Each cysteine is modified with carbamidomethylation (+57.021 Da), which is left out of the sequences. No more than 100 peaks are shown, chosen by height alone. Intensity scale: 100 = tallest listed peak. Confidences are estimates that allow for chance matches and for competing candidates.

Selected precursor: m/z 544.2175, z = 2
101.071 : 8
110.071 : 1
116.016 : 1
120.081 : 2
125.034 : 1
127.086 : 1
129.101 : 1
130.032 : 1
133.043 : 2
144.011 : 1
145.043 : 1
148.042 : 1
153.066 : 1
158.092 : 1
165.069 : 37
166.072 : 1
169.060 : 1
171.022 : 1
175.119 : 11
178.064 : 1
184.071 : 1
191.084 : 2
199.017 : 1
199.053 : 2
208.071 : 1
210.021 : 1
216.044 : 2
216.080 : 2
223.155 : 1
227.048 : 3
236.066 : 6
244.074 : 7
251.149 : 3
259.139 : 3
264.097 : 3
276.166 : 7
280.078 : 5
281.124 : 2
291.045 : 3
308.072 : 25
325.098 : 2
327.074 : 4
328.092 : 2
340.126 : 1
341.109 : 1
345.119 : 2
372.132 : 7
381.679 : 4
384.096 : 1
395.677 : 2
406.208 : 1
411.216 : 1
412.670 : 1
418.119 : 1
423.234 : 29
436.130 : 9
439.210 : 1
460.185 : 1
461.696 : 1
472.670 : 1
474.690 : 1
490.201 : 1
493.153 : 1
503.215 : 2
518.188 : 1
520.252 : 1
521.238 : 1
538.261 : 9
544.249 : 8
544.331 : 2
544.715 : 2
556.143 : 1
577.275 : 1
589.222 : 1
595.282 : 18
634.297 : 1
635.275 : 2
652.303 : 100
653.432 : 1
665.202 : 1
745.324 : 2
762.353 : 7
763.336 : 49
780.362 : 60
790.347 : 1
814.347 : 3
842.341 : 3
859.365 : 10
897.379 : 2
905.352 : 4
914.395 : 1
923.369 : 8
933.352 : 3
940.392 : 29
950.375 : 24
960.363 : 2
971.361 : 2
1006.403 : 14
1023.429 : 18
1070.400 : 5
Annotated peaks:
175.12 y1
276.17 y2
423.23 y3
538.26 y4
595.28 y5
652.30 y6
780.36 y7
940.39 y8
308.07 b2
436.13 b3
493.15 b4
665.20 b6
158.09 y1-NH3
259.14 y2-NH3
406.21 y3-NH3
520.25 y4-H2O
521.24 y4-NH3
577.28 y5-H2O
634.30 y6-H2O
635.28 y6-NH3
762.35 y7-H2O
763.34 y7-NH3
381.68 y7-H2O^2
923.37 y8-NH3
461.70 y8-H2O^2
244.07 b2-CH4SO
372.13 b3-CH4SO
418.12 b3-H2O
280.08 a2
101.07 imm. Q
120.08 imm. F
133.04 imm. C(cam)
Proposed peptides: {"M[Oxidation]CQGGDFTR": 0.99}
PTMs: oxidation on M1
Elemental formula: C42H66N14O16S2
Calculated monoisotopic mass: 1086.4223 Da
Intensity explained: 66%
Cleavages seen: 8 of 8
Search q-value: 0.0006
Measured neutral mass: 1086.420 Da

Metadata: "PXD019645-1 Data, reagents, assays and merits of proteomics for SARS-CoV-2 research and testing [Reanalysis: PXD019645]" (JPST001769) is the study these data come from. The data also served to build spectral libraries for DIA and PRM assays of SARS-CoV-2 proteins. Proteolysis: trypsin. The measurements were made on Orbitrap Fusion Lumos.